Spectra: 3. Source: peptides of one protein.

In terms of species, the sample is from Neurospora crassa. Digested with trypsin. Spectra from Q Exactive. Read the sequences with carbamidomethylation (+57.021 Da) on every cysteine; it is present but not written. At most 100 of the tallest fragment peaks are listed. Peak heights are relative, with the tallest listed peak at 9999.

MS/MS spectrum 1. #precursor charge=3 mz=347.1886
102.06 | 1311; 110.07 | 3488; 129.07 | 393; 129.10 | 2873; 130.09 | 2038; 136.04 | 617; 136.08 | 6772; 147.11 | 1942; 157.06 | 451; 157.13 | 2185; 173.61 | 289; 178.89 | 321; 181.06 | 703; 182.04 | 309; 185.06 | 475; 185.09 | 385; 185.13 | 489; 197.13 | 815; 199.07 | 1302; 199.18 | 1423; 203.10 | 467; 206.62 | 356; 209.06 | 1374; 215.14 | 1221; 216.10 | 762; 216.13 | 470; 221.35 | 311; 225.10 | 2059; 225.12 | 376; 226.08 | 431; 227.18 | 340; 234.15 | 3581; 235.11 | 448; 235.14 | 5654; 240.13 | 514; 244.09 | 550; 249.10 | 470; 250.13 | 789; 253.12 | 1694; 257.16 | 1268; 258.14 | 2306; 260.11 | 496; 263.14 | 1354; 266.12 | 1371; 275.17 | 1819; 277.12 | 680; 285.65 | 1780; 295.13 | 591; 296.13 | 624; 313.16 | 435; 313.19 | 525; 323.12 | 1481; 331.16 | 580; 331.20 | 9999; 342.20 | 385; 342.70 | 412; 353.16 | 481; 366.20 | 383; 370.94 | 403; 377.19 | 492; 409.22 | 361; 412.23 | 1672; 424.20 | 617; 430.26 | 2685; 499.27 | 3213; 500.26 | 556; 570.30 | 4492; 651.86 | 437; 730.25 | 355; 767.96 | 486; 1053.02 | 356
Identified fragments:
147.11  y1 +K
275.17  y2 +Q
412.23  y3 +H
206.62  y3++
499.27  y4 +S
250.13  y4++
570.30  y5 +A
285.65  y5++
342.20  y6++ +L
244.09  b2 +NE
129.10  y1-H2O
130.09  y1-NH3
257.16  y2-H2O
258.14  y2-NH3
226.08  b2-H2O
216.10  a2
296.13  int. ASH
353.16  int. SHQ
424.20  int. ASHQ
102.06  E immonium
110.07  H immonium
Possible identities: {"NELLASHQK": "99%"}

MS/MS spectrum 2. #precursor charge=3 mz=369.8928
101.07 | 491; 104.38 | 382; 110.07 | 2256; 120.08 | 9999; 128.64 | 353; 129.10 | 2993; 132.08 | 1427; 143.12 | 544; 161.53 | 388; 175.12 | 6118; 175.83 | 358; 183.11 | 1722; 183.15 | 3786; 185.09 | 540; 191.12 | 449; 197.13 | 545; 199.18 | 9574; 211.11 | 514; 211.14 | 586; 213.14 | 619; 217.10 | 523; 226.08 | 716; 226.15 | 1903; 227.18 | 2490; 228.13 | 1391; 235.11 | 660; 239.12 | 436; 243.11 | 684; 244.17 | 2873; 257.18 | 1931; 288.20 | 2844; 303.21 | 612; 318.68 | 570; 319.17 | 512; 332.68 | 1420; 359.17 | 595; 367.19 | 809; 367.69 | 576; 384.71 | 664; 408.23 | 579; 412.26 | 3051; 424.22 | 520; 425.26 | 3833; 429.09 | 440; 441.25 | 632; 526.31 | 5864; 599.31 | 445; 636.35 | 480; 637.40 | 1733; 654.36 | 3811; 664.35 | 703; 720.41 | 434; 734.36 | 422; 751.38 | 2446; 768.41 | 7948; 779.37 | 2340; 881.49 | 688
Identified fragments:
175.12  y1 +R
288.20  y2 +L
425.26  y3 +H
213.14  y3++
526.31  y4 +T
654.36  y5 +Q
768.41  y6 +N
384.71  y6++
881.49  y7 +L
441.25  y7++
227.18  b2 +IL
408.23  y3-NH3
636.35  y5-H2O
318.68  y5-H2O++
319.17  y5-NH3++
751.38  y6-NH3
199.18  a2
228.13  int. LN
239.12  int. TH
243.11  int. NQ
101.07  Q immonium
110.07  H immonium
Possible identities: {"ILLNQTHLR": "99%"}

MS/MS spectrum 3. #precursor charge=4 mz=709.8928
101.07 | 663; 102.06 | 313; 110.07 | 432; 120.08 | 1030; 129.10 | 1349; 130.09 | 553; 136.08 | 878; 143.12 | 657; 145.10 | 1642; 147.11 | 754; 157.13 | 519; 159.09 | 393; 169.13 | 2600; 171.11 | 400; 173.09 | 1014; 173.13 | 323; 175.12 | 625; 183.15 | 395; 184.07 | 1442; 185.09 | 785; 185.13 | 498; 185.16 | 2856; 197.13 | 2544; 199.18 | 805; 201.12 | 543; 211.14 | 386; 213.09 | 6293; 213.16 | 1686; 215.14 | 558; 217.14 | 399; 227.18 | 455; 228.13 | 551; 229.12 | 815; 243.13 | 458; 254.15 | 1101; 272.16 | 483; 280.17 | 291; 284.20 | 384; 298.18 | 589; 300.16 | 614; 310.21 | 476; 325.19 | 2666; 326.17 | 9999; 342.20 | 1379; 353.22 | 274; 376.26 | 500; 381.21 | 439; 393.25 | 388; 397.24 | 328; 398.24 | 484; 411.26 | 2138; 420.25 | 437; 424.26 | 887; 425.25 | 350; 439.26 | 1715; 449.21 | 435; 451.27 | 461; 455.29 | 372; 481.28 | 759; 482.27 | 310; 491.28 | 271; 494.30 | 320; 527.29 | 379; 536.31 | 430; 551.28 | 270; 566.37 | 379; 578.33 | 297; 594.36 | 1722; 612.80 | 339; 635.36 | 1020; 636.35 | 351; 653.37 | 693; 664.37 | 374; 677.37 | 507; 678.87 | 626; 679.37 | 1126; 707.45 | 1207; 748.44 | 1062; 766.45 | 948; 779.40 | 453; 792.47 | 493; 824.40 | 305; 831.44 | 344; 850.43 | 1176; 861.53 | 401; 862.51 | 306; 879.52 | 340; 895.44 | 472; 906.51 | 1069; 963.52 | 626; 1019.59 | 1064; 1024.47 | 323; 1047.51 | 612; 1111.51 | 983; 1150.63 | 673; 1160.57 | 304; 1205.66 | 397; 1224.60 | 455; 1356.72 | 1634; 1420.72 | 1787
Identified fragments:
147.11  y1 +K
376.26  y3 +TK
491.28  y4 +D
677.37  y5 +W
824.40  y6 +M[Oxidation]
895.44  y7 +A
1024.47  y8 +E
1111.51  y9 +S
1224.60  y10 +I
612.80  y10++
1420.72  y12 +PV
173.09  b2 +TA
653.37  b7
766.45  b8 +L
879.52  b9 +L
129.10  y1-H2O
130.09  y1-NH3
831.44  y7-CH4SO
1047.51  y9-CH4SO
1356.72  y12-CH4SO
578.33  b6-H2O
748.44  b8-H2O
861.53  b9-H2O
862.51  b9-NH3
145.10  a2
101.07  Q immonium
102.06  E immonium
159.09  W immonium
Possible identities: {"TAPVQVGLLVPDLIPVISEAM[Oxidation]WDTKK": "95%"}

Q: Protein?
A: Elongation factor 3 (NCU07922, Q7S9Z6).

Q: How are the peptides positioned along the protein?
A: TAPVQVGLLVPDLIPVISEAMWDTKK (165-190), ILLNQTHLR (451-459), NELLASHQK (855-863).

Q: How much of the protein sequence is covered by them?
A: Sequence coverage is 4% (44 of 1056 residues).